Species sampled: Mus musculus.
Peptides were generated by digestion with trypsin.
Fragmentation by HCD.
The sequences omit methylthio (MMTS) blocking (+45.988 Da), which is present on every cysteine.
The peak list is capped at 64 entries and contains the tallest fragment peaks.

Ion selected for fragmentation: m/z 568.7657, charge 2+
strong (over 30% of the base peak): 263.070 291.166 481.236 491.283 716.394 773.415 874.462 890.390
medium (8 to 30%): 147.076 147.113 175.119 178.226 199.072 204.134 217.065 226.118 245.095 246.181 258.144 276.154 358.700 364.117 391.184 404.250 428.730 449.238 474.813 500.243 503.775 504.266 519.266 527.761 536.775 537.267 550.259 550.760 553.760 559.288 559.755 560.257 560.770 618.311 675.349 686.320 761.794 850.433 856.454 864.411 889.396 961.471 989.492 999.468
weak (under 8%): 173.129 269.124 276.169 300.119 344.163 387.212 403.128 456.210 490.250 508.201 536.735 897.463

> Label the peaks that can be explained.
147.113: y1, 199.072: b2-CH4SO, 204.134: y2, 226.118: internal PQ, 258.144: internal LSG, 263.070: b2, 291.166: y3, 300.119: b3-CH4SO, 358.700: y7²⁺, 364.117: b3, 387.212: y8²⁺, 403.128: b4-H2O, 404.250: y4, 428.730: y9-H2O²⁺, 491.283: y5, 560.257: prec-NH3²⁺, 716.394: y7, 773.415: y8, 856.454: y9-H2O, 874.462: y9, 989.492: y10

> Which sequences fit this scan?
M(ox)DTGPQSLSGK
Confidence: 99%

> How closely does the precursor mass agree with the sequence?
That is an error of -1.0 ppm, since the calculated m/z is 568.7662.